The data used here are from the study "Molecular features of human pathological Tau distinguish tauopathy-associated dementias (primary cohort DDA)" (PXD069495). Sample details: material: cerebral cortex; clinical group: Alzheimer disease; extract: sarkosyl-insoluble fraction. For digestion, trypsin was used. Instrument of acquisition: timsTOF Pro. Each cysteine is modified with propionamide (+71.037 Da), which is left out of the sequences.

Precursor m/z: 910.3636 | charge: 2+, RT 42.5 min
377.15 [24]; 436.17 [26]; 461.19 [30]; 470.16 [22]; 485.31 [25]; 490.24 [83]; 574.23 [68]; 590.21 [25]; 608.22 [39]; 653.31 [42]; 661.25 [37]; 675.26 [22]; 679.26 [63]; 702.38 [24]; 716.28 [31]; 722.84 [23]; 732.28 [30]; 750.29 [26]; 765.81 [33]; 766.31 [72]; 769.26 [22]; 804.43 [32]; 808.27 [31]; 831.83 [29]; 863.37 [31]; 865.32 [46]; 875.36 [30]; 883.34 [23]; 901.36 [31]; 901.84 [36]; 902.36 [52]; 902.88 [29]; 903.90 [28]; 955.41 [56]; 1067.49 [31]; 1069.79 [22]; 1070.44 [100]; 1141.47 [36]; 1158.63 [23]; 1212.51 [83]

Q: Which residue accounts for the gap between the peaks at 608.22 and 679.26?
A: The separation is 71.04, consistent with alanine (A) at residue mass 71.04.

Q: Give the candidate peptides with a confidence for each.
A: GTMSGCAADCQYWER (secure, 99%)

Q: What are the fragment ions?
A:
| m/z | ion |
|---|---|
| 1070.44 | y7 |
| 490.24 | y3 |
| 1212.51 | y9 |
| 679.26 | b7 |
| 955.41 | y6 |
| 865.32 | b9 |
| 653.31 | y4 |
| 608.22 | b6 |
| 661.25 | b7-H2O |
| 1141.47 | y8 |
| 901.84 | parent-NH3²⁺ |
| 765.81 | y12²⁺ |
| 901.36 | parent-H2O²⁺ |
| 732.28 | b8-H2O |
| 750.29 | b8 |
| 590.21 | b6-H2O |
| 377.15 | b4 |